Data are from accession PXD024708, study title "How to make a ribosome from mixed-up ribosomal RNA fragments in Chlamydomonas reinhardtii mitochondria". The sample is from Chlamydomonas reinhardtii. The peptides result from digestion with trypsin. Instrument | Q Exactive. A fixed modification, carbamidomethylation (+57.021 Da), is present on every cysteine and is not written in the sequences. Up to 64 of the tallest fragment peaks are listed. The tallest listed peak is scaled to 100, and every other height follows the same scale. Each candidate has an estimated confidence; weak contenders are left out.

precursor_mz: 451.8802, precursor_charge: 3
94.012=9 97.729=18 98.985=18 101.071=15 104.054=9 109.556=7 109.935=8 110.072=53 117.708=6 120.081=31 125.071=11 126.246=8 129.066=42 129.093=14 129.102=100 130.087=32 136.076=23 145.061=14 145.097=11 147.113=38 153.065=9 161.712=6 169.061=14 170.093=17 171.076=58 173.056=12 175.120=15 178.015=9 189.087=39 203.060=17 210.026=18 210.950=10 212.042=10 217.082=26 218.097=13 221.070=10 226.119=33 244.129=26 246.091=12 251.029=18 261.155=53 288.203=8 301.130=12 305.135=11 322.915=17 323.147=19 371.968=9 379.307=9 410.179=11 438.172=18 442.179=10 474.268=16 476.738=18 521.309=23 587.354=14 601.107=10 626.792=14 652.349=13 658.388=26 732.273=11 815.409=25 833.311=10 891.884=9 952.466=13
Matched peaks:
| m/z | ion |
|---|---|
| 147.113 | y1 |
| 261.155 | y2 |
| 521.309 | y4 |
| 652.349 | y5 |
| 815.409 | y6 |
| 952.466 | y7 |
| 476.738 | y7++ |
| 626.792 | y10++ |
| 217.082 | b2 |
| 833.311 | b7 |
| 129.102 | y1-H2O |
| 130.087 | y1-NH3 |
| 244.129 | y2-NH3 |
| 189.087 | a2 |
| 323.147 | internal GQH |
| 438.172 | internal DGQH |
| 442.179 | internal YMF |
| 101.071 | Q immonium |
| 104.054 | M immonium |
| 110.072 | H immonium |
| 120.081 | F immonium |
| 136.076 | Y immonium |
Proposed sequence: TDGQHYMFLNK (very strong)
Modified residues: none | Elemental formula: C60H88N16O18S | Calculated mass: 1352.6183 Da | Error: +0.3 ppm | Bond coverage: 8 of 10 | From protein: Large ribosomal subunit protein eL24-related N-terminal domain-containing protein (CHLRE_09g391097v5, A0A2K3DE61) | Residues: 50-60